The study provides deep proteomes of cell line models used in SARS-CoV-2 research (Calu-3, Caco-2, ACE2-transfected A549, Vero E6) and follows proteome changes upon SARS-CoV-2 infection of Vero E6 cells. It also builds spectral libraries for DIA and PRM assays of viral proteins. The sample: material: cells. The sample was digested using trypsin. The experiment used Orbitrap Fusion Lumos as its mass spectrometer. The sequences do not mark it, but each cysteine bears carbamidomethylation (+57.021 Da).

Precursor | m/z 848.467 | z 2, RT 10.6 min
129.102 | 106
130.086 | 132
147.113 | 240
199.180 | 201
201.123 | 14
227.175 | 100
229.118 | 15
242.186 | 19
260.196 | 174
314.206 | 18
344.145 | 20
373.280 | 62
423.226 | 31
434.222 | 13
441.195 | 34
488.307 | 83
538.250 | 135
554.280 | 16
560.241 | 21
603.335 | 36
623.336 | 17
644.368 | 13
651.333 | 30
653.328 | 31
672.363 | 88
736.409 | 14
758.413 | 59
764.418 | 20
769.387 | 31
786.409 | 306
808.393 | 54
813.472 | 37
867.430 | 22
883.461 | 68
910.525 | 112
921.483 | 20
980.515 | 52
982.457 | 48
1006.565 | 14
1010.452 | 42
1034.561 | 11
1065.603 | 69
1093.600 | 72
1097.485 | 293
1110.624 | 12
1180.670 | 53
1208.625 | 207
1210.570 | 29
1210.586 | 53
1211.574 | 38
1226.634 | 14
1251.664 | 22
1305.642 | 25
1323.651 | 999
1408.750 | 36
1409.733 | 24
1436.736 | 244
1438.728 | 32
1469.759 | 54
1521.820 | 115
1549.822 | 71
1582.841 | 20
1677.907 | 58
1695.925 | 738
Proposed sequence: LLSSDRNPPIDDLIK
Confidence in the match: 0.99
Elemental formula: C74H126N20O25; Monoisotopic mass: 1694.9203 Da; Bond coverage: 13 of 14
Matched peaks: 129.10 = y1-H2O, 130.09 = y1-NH3, 147.11 = y1, 199.18 = a2, 201.12 = internal LS, 227.18 = b2, 229.12 = internal ID, 242.19 = y2-H2O, 260.20 = y2, 314.21 = b3, 344.15 = internal IDD, 373.28 = y3, 423.23 = internal PPID, 441.20 = internal PIDD, 488.31 = y4, 538.25 = internal PPIDD, 554.28 = internal PIDDL, 603.34 = y5, 644.37 = a6, 651.33 = internal PPIDDL, 653.33 = b12-H2O++, 672.36 = b6, 758.41 = a7, 769.39 = b7-NH3, 786.41 = b7, 813.47 = y7, 883.46 = b8, 910.53 = y8, 980.52 = b9, 1065.60 = a10, 1093.60 = b10, 1180.67 = y10, 1208.63 = b11, 1305.64 = b12-H2O, 1323.65 = b12, 1408.75 = a13, 1436.74 = b13, 1469.76 = y13, 1521.82 = a14, 1549.82 = b14, 1582.84 = y14, 1695.93 = p